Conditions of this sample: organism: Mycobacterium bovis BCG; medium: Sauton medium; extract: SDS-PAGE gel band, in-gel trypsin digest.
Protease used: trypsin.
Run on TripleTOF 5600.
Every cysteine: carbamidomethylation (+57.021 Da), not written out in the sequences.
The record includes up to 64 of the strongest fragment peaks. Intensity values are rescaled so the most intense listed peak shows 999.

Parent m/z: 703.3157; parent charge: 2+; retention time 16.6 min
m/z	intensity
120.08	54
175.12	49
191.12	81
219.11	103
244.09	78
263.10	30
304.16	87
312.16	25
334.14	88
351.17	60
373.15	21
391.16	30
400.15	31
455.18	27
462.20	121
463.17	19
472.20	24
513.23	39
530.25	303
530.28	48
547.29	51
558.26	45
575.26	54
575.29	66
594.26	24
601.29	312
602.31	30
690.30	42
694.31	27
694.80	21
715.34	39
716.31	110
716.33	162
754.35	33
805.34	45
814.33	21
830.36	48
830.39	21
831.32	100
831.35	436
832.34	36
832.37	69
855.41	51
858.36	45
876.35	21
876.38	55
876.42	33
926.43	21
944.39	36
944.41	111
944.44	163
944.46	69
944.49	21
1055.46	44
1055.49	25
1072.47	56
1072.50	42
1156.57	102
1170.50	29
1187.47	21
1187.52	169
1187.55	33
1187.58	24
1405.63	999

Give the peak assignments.
m/z 175.12: y1
m/z 304.16: y2
m/z 530.25: y4
m/z 601.29: y5
m/z 716.31: y6
m/z 831.35: y7
m/z 944.44: y8
m/z 1072.50: y9
m/z 1187.52: y10
m/z 594.26: y10++
m/z 219.11: b2
m/z 334.14: b3
m/z 462.20: b4
m/z 575.29: b5
m/z 690.30: b6
m/z 805.34: b7
m/z 876.38: b8
m/z 513.23: y4-NH3
m/z 814.33: y7-NH3
m/z 926.43: y8-H2O
m/z 1055.46: y9-NH3
m/z 1170.50: y10-NH3
m/z 558.26: b5-NH3
m/z 858.36: b8-H2O
m/z 191.12: a2
m/z 547.29: a5
m/z 694.31: precursor-H2O++
m/z 694.80: precursor-NH3++
m/z 1405.63: precursor
m/z 244.09: internal DQ
m/z 263.10: internal FD
m/z 391.16: internal FDQ
m/z 472.20: internal DQID
m/z 120.08: immonium F
m/z 602.31: y5 13C
m/z 832.34: y7 13C
m/z 832.37: y7 13C

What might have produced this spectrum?
AFDQIDN[Deamidated]APEER (99%)

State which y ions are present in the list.
y1, y2, y4, y5, y6, y7, y8, y9 and y10.